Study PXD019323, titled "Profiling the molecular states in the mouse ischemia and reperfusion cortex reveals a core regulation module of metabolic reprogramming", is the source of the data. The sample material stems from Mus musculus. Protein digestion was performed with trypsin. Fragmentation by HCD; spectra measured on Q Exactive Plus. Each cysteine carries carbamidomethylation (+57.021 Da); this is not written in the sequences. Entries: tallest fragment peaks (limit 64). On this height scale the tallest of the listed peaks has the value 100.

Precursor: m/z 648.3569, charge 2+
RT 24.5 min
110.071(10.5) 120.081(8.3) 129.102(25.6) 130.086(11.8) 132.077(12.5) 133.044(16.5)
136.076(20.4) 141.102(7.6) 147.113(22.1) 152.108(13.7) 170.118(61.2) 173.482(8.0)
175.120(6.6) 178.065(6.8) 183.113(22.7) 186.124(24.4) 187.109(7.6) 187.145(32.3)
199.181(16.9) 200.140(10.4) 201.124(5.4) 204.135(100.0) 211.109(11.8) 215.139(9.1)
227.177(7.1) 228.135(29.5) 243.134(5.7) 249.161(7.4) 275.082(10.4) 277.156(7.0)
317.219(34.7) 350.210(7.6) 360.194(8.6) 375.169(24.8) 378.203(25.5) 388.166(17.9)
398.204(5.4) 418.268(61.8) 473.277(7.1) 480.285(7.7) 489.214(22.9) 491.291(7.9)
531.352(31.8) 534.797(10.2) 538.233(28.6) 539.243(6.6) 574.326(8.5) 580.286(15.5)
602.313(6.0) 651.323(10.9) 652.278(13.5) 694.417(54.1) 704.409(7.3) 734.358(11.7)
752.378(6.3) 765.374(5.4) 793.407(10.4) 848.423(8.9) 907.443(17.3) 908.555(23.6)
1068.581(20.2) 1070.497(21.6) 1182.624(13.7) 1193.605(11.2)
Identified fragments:
y1: 147.113
y2: 204.135
y3: 317.219
y4: 418.268
y5: 531.352
y6: 694.417
y7: 908.555
y8: 1068.581
y8(2+): 534.797
y9: 1182.624
b2: 228.135
b3: 388.166
y1-H2O: 129.102
y1-NH3: 130.086
y2-H2O: 186.124
y2-NH3: 187.109
b2-NH3: 211.109
a2: 200.140
int. IT-CO: 187.145
int. IT: 215.139
int. YI-CO: 249.161
int. NC: 275.082
int. YI: 277.156
int. K[+86.0368]Y-CO: 350.210
int. CK[+86.0368]: 375.169
int. K[+86.0368]Y: 378.203
int. NCK[+86.0368]: 489.214
int. K[+86.0368]YI: 491.291
int. CK[+86.0368]Y: 538.233
int. CK[+86.0368]YI: 651.323
int. NCK[+86.0368]Y: 652.278
imm C(cam): 133.044
imm Y: 136.076
Peptide: INCK[+86.0368]YITIGK 0.90
Modifications: hydroxyisobutyrylation on K4
Bonds covered: 9 of 9
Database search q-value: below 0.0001
From protein: Oxidation resistance protein 1 (Oxr1, Q4KMM3)
Location: 217-226
Taxon: Mus musculus
Residues whose order the peaks leave open: none